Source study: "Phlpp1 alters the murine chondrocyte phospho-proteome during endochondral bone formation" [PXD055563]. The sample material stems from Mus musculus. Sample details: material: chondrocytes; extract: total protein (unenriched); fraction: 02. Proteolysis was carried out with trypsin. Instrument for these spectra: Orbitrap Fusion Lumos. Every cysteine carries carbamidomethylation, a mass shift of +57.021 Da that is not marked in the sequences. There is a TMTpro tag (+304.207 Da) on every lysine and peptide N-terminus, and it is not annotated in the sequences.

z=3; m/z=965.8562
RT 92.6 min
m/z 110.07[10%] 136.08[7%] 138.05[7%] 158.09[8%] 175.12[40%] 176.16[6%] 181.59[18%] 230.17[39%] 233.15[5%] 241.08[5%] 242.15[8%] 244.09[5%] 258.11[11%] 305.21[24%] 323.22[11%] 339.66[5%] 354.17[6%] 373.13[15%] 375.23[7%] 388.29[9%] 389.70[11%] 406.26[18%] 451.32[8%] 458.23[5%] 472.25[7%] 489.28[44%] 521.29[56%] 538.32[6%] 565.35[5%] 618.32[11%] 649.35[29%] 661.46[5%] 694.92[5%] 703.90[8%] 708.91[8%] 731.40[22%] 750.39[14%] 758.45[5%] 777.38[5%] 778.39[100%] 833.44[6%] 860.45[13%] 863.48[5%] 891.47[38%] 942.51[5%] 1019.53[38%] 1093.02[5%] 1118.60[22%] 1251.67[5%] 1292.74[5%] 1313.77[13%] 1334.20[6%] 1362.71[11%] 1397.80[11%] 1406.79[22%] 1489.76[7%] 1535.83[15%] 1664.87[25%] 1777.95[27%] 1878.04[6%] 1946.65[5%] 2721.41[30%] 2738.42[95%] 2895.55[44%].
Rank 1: TDQEIQVLEENKELENSLR (99%)
Modified residues: only the fixed ones | Chemical formula: C111[13C]14H209N29[15N]4O44 | Mass error: -0.5 ppm | Explained intensity: 64% | Protein: Prolyl endopeptidase FAP (Fap, P97321) | Observed mass: 2894.547 Da
Fragment assignments:
  158.09 y1-17
  175.12 y1
  242.15 int. IQ
  244.09 int. DQ
  258.11 int. QE
  305.21 whole tag
  373.13 int. DQE
  375.23 y3
  406.26 b1
  472.25 y4-17
  489.28 y4
  521.29 b2
  618.32 y5
  649.35 b3
  703.90 y9(2+)
  731.40 y6
  750.39 a4
  778.39 b4
  860.45 y7
  863.48 a5
  891.47 b5
  1019.53 b6
  1118.60 b7
  1292.74 y8
  1406.79 y9
  1489.76 b10
  1535.83 y10
  1664.87 y11
  1777.95 y12
  2895.55 prec